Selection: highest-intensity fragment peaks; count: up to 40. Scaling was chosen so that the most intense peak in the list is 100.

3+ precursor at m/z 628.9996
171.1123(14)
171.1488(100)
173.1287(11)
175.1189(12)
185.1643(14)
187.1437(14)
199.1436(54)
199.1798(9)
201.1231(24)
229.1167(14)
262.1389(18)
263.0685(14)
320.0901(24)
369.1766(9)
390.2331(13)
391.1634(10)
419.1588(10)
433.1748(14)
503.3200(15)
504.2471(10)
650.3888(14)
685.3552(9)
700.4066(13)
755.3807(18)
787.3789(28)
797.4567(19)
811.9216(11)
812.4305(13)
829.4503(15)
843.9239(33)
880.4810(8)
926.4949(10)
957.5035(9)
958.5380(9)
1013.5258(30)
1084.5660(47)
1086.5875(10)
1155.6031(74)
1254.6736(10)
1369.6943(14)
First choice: VVIGM(ox)DVAASEFFLKDK, 99%
Modifications: oxidation on M5
Molecular formula: C86H137N19O26S
Monoisotopic mass: 1883.9703 Da
Intensity explained: 76%
Source protein: phosphopyruvate hydratase (LOC107792078, A0A1S3ZZL0)
Precursor neutral mass: 1883.977 Da
Stretches of unproven order: G4-M5, D16-K17
Peak labels: y2 (262.1389), y3 (390.2331), y4 (503.3200), y5 (650.3888), y6 (797.4567), y7 (926.4949), y8 (1013.5258), y9 (1084.5660), y10 (1155.6031), y11 (1254.6736), y12 (1369.6943), y12^2+ (685.3552), y14^2+ (787.3789), y15^2+ (843.9239), b2 (199.1436), b15^2+ (812.4305), y14-CH4SO^2+ (755.3807), y15-CH4SO^2+ (811.9216), a2 (171.1488), internal IG (171.1123), internal M(ox)D (263.0685), internal GM(ox)D (320.0901), internal GM(ox)DV (419.1588), internal IGM(ox)D (433.1748)

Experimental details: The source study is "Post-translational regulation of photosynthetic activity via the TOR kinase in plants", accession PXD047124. Source species: Nicotiana benthamiana. The sample: material: leaf; treatment: biotin labelling; extract: streptavidin enrichment of biotinylated proteins. The protease used was trypsin. Acquisition: HCD on Q Exactive.